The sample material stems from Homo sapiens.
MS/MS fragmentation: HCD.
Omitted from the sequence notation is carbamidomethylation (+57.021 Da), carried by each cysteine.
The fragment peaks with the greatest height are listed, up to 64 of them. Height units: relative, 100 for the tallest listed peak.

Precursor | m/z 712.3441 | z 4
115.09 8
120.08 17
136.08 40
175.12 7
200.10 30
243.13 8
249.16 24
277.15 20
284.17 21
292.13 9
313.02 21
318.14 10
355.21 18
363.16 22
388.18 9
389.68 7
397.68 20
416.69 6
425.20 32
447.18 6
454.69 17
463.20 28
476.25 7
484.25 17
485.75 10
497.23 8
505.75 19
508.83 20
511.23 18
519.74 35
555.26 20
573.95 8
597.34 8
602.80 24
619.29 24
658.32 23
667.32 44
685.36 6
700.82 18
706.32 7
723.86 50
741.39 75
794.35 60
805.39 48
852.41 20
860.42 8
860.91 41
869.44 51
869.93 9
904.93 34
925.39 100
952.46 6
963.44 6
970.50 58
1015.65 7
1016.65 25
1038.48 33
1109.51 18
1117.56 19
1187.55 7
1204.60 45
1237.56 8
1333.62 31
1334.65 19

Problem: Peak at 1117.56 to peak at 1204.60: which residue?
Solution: Between the peaks lies a gap of 87.04, matching serine (S), for which the residue mass is 87.03.

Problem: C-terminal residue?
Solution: Lysine, K.

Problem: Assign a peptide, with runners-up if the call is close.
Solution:
- AANSHQGQMLAQYIESFTQGSIEAHK (0.99)

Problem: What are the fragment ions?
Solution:
284.17  y2
355.21  y3
484.25  y4
597.34  y5
741.39  y7
869.44  y8
970.50  y9
485.75  y9^2
1117.56  y10
1204.60  y11
602.80  y11^2
1333.62  y12
667.32  y12^2
723.86  y13^2
805.39  y14^2
904.93  y16^2
794.35  b8
397.68  b8^2
925.39  b9
463.20  b9^2
1038.48  b10
519.74  b10^2
1109.51  b11
555.26  b11^2
1237.56  b12
619.29  b12^2
700.82  b13^2
852.41  y8-NH3
1187.55  y11-NH3
658.32  y12-H2O^2
860.42  y15-H2O^2
860.91  y15-NH3^2
952.46  y17-H2O^2
454.69  b9-NH3^2
511.23  b10-NH3^2
115.09  a2
200.10  internal-AQ
243.13  internal-IE
249.16  internal-YI-CO
277.15  internal-YI
292.13  internal-QY
363.16  internal-AQY
476.25  internal-LAQY
120.08  imm(F)
136.08  imm(Y)